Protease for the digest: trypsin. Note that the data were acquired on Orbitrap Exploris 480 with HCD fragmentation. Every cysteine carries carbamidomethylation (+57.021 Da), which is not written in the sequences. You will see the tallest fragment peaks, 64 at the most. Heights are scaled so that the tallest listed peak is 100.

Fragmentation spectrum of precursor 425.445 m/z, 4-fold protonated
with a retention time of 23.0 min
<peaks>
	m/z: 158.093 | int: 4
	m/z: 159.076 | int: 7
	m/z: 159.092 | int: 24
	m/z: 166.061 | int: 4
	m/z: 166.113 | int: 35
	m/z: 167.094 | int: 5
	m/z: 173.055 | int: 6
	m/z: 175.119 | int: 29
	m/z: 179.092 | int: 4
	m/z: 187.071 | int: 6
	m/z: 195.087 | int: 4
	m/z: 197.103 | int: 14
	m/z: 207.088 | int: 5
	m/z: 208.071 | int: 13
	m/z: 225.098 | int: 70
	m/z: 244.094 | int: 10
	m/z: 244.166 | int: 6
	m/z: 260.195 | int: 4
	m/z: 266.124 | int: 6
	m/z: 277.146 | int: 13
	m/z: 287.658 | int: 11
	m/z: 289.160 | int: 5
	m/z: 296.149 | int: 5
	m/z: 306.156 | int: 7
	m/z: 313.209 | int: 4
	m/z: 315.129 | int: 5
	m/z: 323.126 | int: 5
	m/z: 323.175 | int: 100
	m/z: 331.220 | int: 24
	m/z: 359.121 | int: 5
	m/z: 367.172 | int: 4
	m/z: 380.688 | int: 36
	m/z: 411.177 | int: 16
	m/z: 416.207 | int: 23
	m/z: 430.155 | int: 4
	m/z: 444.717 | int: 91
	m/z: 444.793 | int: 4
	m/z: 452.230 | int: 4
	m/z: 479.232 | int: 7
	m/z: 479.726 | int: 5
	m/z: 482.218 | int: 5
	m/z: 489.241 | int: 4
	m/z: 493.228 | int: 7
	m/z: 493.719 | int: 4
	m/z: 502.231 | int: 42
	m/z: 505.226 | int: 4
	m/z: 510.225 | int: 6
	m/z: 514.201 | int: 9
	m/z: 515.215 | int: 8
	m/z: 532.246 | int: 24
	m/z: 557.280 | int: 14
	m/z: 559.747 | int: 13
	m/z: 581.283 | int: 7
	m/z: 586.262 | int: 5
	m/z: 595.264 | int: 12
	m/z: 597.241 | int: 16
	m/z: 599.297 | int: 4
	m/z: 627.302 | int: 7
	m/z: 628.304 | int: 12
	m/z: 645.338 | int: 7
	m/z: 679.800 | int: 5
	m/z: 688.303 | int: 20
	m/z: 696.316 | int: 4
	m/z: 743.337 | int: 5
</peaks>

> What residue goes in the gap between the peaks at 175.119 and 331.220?
With a residue mass of 156.101, arginine (R) matches the gap of 156.101.

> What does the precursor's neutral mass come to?
It comes to 1697.751 Da, via (m/z − 1.00728) × 4.

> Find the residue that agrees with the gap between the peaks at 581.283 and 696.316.
Measured gap 115.033 versus residue mass 115.027: a match to aspartate (D).

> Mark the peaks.
175.119 [y1 +R]; 331.220 [y2 +R]; 166.113 [y2 2+]; 287.658 [y5 2+ +GAD]; 645.338 [y6 +A]; 323.175 [y6 2+]; 380.688 [y7 2+ +D]; 416.207 [y8 2+ +A]; 444.717 [y9 2+ +G]; 502.231 [y10 2+ +N[Deamidated]]; 559.747 [y11 2+ +D]; 595.264 [y12 2+ +A]; 688.303 [y13 2+ +W]; 581.283 [b5]; 696.316 [b6 +D]; 158.093 [y1-NH3]; 313.209 [y2-H2O]; 557.280 [y5-NH3]; 743.337 [y7-NH3]; 493.228 [y10-H2O 2+]; 493.719 [y10-NH3 2+]; 586.262 [y12-H2O 2+]; 306.156 [b3-H2O]; 159.076 [int AD-CO]; 173.055 [int N[Deamidated]G]; 187.071 [int AD]; 197.103 [int SH-CO]; 207.088 [int SH-H2O]; 225.098 [int SH]; 244.094 [int N[Deamidated]GA]; 315.129 [int GADA]; 359.121 [int ADN[Deamidated]G]; 411.177 [int SHW]; 482.218 [int SHWA]; 159.092 [Imm-W]

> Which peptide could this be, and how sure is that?
1) VSHWADN[Deamidated]GADAGADRR [confident, 99%]

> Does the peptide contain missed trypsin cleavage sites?
1 left uncut: after R15.

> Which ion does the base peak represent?
The m/z 323.175 peak is y6 2+, meaning the last 6 residues (AGADRR), charge 2+.